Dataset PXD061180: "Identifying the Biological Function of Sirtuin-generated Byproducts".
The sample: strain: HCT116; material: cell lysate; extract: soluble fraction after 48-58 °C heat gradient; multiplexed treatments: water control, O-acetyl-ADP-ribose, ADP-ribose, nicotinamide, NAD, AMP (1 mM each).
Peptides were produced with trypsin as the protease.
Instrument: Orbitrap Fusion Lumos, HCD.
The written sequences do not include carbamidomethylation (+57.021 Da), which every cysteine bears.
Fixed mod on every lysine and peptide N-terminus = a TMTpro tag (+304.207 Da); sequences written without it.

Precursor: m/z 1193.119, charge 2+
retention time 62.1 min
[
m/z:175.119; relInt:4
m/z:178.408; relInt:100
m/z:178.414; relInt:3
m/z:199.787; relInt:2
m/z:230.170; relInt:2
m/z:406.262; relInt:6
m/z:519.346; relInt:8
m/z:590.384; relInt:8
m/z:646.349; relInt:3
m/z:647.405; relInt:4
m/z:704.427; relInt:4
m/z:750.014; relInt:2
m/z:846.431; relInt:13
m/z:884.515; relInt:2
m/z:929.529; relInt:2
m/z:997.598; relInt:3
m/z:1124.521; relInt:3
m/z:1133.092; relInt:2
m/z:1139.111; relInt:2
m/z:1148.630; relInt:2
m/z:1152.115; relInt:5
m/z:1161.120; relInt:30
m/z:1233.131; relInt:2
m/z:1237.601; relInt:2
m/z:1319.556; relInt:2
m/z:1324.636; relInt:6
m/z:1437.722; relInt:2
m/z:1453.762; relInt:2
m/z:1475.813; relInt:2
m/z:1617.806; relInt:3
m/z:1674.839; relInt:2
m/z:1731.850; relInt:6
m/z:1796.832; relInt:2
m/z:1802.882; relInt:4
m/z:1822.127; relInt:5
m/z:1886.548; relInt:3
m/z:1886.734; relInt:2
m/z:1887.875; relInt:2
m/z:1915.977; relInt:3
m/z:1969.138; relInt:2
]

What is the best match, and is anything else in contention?
TLAGGPM(+15.99)ISIYDAETEQLR (confidence 99%)

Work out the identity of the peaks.
y1: 175.119
b1: 406.262
b2: 519.346
b3: 590.384
y5: 646.349
b4: 647.405
b5: 704.427
y7: 846.431
b7-64: 884.515
b8-64: 997.598
y9: 1124.521
b9: 1148.630
parent-64^2: 1161.120
y10: 1237.601
y11: 1324.636
y12: 1437.722
b12-64: 1475.813
y14-64: 1617.806
y15-64: 1674.839
y16-64: 1731.850
y17-64: 1802.882
y18-64: 1915.977

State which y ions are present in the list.
y1, y5, y7, y9, y10, y11 and y12.

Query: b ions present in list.
b1, b2, b3, b4, b5 and b9.